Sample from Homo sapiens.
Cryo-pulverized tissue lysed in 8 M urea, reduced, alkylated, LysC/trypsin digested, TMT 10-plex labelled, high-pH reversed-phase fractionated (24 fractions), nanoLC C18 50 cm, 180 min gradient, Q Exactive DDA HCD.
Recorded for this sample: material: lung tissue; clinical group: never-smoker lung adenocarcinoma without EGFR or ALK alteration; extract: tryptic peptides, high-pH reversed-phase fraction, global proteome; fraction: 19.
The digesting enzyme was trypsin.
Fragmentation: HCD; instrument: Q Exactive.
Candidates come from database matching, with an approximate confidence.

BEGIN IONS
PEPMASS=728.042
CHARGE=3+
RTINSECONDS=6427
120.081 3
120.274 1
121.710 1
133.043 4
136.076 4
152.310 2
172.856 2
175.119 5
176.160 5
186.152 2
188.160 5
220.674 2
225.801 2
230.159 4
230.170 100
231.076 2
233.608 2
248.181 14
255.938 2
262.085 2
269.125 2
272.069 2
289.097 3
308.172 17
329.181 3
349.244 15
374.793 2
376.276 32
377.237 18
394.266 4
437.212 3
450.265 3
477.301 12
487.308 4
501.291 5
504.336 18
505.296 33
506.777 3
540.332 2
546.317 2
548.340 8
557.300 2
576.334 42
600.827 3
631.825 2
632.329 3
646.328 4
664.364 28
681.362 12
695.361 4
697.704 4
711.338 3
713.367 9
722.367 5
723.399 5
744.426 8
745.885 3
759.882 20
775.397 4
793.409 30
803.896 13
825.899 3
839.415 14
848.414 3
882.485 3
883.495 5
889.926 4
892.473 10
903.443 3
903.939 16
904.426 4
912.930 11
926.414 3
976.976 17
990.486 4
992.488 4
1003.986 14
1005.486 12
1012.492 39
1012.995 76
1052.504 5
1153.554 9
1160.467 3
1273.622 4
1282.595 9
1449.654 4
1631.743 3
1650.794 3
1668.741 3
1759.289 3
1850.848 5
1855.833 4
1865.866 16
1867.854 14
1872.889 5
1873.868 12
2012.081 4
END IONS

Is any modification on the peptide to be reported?
Yes, namely a TMT 6/10/11-plex tag on the N-terminus, carbamidomethylation on C9, carbamidomethylation on C12 and a TMT 6/10/11-plex tag on K14.

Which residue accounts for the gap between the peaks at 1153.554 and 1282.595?
Taking the difference yields 129.041, in agreement with glutamate (E), residue mass 129.043.

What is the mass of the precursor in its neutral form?
Applying (m/z − 1.00728) × 3 yields 2181.104 Da.

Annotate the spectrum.
120.081: F immonium, 133.043: C(cam) immonium, 230.170: cleaved tag, 262.085: int. TC(cam), 289.097: int. C(cam)Q, 349.244: a1, 376.276: y1, 377.237: b1, 477.301: a2, 487.308: y2-NH3, 504.336: y2, 505.296: b2, 506.777: b7-NH3 2+, 548.340: a3, 557.300: b8-NH3 2+, 576.334: b3, 664.364: y3, 695.361: b10 2+, 711.338: y9-NH3 2+, 722.367: p-NH3 3+, 744.426: b5, 759.882: b11 2+, 775.397: y4-H2O, 793.409: y4, 803.896: y11 2+, 839.415: y12 2+, 883.495: b6-NH3, 892.473: y5, 903.443: y13 2+, 1052.504: y6, 1153.554: y7, 1273.622: b9-NH3, 1282.595: y8

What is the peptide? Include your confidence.
(tmt)-FQAPARETC(cam)VEC(cam)QK(tmt)
Match probability: 99%